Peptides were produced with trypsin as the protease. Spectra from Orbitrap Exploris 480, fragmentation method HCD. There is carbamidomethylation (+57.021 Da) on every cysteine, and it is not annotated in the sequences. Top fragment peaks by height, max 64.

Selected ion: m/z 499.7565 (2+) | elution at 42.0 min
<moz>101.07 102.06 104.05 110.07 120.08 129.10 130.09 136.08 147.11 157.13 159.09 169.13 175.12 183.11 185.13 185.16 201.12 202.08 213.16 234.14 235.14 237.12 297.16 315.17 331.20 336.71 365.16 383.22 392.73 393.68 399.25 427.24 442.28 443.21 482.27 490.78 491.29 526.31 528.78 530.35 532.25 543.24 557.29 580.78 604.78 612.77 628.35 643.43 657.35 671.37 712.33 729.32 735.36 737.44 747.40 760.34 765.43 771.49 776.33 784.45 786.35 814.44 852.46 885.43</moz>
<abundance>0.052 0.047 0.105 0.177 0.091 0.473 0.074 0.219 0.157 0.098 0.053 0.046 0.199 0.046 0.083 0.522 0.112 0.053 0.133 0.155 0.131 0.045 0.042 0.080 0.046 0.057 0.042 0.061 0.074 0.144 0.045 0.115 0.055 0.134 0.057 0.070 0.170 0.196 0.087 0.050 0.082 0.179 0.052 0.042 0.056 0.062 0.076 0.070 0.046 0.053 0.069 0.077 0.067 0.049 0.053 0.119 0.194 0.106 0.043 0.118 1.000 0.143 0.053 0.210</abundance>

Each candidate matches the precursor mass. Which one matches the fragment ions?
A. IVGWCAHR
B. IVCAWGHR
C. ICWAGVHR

Answer: A

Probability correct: 90%
Peak identities: 110.07 is immonium H; 159.09 is immonium W; 175.12 is y1; 185.16 is a2; 213.16 is b2; 365.16 is y5^2; 383.22 is y3; 393.68 is y6^2; 443.21 is y7^2; 543.24 is y4; 729.32 is y5; 786.35 is y6
Likely co-fragmented peptide: NRGVVM[+15.9949]NPVDHPMGGGEGR (4+, m/z 499.49): 427.24 is b4; 526.31 is b5; 532.25 is y6; 760.34 is y8